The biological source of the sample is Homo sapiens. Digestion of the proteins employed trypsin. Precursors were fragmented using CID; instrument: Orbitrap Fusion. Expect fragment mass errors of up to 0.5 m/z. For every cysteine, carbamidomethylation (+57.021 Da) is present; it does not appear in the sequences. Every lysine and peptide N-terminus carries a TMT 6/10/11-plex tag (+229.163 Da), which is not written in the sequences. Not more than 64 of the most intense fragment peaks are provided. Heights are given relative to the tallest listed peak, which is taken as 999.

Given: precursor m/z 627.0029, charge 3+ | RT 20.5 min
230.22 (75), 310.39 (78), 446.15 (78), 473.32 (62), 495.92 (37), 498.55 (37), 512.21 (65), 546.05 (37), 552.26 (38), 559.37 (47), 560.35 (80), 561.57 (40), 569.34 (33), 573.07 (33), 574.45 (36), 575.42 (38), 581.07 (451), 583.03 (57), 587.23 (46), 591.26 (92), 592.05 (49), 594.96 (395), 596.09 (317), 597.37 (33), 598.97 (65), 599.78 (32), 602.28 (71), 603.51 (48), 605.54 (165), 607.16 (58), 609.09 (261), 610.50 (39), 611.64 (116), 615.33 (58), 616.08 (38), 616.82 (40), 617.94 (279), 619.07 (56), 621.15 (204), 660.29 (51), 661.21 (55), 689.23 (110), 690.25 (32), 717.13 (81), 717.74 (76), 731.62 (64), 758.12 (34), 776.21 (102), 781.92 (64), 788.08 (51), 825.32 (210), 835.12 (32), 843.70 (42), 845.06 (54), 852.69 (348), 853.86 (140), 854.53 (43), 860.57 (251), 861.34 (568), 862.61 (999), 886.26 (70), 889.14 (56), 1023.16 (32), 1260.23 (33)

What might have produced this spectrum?
SENESLNQESKR, 99%

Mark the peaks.
852.69 -> b_11^2; 621.15 -> precursor-18^3; 689.23 -> b_4; 776.21 -> b_5; 717.13 -> y_10^2; 560.35 -> b_3; 446.15 -> b_2; 602.28 -> y_3-17; 781.92 -> y_11^2; 660.29 -> y_9^2; 552.26 -> y_7^2; 495.92 -> y_6^2; 690.25 -> b_4+i

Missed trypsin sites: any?
It contains 1, located after K11.

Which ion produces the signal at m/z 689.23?
m/z 689.23 = b_4; the first 4 residues (SENE), charge 1+.

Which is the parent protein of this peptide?
Actin-histidine N-methyltransferase (SETD3, Q86TU7), residues 565 to 576.